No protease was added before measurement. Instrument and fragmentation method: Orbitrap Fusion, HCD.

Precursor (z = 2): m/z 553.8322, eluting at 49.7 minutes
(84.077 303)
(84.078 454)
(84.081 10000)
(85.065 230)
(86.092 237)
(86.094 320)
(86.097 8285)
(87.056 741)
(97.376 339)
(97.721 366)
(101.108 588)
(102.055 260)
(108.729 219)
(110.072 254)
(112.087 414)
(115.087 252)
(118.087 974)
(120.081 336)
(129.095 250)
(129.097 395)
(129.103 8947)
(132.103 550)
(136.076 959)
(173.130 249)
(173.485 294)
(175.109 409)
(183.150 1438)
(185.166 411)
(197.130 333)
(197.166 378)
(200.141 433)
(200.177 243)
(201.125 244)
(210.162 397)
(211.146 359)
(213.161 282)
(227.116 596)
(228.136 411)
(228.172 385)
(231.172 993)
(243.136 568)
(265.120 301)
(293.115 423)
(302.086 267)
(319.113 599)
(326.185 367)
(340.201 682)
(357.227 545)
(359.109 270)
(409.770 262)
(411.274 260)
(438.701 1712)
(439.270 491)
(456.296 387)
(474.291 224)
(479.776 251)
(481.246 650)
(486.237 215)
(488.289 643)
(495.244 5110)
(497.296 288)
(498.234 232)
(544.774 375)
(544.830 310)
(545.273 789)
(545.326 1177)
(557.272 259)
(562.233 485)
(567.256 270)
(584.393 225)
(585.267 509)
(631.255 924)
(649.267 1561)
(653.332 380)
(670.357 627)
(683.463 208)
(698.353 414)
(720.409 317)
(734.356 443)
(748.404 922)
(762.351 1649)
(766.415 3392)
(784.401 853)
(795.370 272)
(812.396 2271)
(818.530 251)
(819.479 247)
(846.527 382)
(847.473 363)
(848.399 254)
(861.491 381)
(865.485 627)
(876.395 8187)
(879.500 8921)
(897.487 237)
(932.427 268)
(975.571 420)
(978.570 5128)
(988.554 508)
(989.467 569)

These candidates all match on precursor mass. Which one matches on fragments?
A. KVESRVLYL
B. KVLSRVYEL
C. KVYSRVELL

B, peptide KVLSRVYEL. The counts of b and y ions that match are 6 for A, 10 for B and 6 for C.

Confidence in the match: very strong, 99%
Ions assigned:
84.081 imm. K-NH3
86.097 imm. L/I
101.108 a1
102.055 imm. E
112.087 imm. R-NH3
132.103 y1
136.076 imm. Y
200.177 a2
210.162 b2-H2O
211.146 b2-NH3
228.172 b2
243.136 y2-H2O
357.227 int(LSR)
456.296 int(VLSR)
479.776 b8-NH3++
488.289 b8++
544.830 precursor-H2O++
545.326 precursor-NH3++
584.393 b5
683.463 b6
748.404 y6-H2O
766.415 y6
818.530 a7
846.527 b7
861.491 y7-H2O
879.500 y7
975.571 b8
978.570 y8
Probable second peptide in the scan: RM[+15.9949]EESLNIV (2+, m/z 553.78): y1 118.087, y2 231.172, b4 562.233, b5 649.267, b6 762.351, b7 876.395